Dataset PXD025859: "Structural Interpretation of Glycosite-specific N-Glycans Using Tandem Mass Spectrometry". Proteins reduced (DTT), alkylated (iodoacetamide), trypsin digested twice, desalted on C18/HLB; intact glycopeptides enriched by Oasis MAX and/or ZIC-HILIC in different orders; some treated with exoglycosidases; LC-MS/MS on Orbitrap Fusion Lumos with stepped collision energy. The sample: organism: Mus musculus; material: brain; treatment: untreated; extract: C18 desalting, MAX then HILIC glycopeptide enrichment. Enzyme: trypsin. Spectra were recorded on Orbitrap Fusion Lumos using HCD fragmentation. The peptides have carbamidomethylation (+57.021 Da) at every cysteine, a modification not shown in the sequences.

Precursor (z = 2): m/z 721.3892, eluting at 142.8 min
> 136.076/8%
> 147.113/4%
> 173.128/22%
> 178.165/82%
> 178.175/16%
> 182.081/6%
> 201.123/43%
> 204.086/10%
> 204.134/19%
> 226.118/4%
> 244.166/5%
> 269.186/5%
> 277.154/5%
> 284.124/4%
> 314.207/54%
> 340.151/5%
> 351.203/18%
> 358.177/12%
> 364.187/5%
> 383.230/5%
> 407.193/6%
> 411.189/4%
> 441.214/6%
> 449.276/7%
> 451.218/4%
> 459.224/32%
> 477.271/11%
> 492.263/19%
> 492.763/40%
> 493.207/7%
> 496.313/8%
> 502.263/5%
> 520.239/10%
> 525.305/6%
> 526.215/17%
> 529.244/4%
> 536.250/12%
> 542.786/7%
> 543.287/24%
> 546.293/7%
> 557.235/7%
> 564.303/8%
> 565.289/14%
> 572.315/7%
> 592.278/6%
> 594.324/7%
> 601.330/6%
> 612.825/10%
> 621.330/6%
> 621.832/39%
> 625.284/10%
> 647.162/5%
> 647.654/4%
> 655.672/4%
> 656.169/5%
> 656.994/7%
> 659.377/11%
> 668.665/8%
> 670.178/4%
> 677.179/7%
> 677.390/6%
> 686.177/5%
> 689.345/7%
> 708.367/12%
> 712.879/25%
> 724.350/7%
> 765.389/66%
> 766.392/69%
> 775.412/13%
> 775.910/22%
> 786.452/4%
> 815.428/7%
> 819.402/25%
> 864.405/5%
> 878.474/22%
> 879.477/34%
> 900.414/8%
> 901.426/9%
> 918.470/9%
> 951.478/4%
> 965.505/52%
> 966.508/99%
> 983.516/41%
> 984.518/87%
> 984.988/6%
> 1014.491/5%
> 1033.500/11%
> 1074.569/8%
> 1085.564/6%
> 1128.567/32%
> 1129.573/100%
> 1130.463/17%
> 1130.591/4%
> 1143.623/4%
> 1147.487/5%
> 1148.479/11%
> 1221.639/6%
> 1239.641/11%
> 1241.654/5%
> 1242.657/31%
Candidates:
1) SILYSAGEFQKAK (0.99)
Elemental formula: C66H104N16O20
Monoisotopic mass: 1440.7613 Da
Matched intensity: 19%
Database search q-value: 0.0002
Source protein: G2/M-phase specific E3 ubiquitin protein ligase (G2E3, F1N5U1)
Residues: 312-324
Protein's organism: Bos taurus
Stretches of unproven order: S1-I2, A6-A12
Fragment ions:
ion	m/z
b3	314.207
y9	965.505
b2	201.123
y10	1128.567
p-NH3++	712.879
y8	878.474
a2	173.128
b4	477.271
immonium Y	136.076
b5	564.303
b5-H2O	546.293
a4	449.276
y11++	621.330
y11	1241.654
y1	147.113